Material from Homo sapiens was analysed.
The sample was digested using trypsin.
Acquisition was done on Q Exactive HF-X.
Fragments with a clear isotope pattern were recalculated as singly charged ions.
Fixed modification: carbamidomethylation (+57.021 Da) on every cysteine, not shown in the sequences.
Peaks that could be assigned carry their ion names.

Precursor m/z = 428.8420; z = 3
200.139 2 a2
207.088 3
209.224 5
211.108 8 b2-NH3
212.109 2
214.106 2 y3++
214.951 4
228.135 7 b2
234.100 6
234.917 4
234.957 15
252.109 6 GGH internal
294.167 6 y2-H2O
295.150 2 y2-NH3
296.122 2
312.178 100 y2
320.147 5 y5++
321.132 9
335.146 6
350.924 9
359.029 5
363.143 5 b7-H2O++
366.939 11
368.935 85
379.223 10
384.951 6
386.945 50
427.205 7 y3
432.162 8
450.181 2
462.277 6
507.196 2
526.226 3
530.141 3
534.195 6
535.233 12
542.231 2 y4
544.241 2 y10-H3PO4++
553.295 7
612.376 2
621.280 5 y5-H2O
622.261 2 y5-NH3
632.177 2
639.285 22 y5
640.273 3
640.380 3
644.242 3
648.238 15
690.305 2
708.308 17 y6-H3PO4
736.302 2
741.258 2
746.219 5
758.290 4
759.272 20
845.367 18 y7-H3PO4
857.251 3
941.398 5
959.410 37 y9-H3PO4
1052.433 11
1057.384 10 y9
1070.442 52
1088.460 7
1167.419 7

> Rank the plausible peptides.
- VQGGHS(+79.97)PDDHR, almost certain, 99%

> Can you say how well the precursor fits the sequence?
Calculated m/z: 428.8421; error: -0.2 ppm.

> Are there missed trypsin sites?
Missed cleavages: none.

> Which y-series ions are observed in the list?
y2, y3, y4, y5 and y9.